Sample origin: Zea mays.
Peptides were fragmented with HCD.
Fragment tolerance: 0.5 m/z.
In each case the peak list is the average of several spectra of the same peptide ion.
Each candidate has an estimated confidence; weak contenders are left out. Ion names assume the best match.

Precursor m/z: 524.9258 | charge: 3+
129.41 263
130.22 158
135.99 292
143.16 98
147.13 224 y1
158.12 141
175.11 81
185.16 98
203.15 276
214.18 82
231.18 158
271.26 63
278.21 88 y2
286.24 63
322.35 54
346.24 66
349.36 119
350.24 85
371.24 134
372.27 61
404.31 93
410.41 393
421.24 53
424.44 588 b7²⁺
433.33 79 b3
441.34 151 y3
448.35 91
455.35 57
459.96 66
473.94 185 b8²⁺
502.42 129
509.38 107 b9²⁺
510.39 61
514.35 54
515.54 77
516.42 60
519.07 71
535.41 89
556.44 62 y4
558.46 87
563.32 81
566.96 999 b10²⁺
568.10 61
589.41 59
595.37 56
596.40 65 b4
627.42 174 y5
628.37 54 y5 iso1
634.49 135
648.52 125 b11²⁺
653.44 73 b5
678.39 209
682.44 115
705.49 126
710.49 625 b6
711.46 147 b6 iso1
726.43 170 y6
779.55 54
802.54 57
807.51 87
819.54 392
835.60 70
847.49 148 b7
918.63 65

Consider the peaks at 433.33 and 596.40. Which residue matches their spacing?
The match is tyrosine (Y): gap 163.07, residue mass 163.06.

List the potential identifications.
  RYIYGGHVADYMK (confidence 99%)

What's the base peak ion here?
m/z 566.96 is identified as b10²⁺, representing the first 10 residues (RYIYGGHVAD), charge 2+.

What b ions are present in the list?
b3, b4, b5, b6, b7, b8, b9, b10 and b11.